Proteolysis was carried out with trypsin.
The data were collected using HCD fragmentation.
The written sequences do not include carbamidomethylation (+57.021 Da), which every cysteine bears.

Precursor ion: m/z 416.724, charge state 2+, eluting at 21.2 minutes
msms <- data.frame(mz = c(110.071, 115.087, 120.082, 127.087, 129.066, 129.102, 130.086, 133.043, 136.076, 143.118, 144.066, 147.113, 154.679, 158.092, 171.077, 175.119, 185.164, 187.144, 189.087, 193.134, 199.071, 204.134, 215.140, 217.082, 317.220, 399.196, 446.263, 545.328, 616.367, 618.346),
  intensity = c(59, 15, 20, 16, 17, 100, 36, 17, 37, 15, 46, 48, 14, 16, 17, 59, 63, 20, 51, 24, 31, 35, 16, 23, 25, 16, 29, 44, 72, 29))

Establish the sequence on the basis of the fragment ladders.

Precursor m/z 416.724, charge 2+, neutral mass 831.433 Da.

y-ion series, C-terminus onward, starting at 19.018 (water plus a proton):
y1 147.113: +128.095 = K
y2 204.134: +57.021 = G
y3 317.220: +113.086 = L/I
y4 446.263: +129.043 = E
y5 545.328: +99.065 = V
y6 616.367: +71.039 = A
Delta (MH+ - last y): 216.07 = tentatively D + T, or E + S, order unknown

What the steps support is [gap 216.07]AVELGK; they leave the rest open. L is written for L/I.

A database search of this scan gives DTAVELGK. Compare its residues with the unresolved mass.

- DT: calculated 216.075, observed 216.07
Its calculated mass is 831.434 Da, and the precursor gives 831.433.

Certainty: firm, 99%
Peak annotations:
147.113: y1
204.134: y2
317.220: y3
446.263: y4
545.328: y5
616.367: y6
217.082: b2
129.102: y1-H2O
130.086: y1-NH3
199.071: b2-H2O
189.087: a2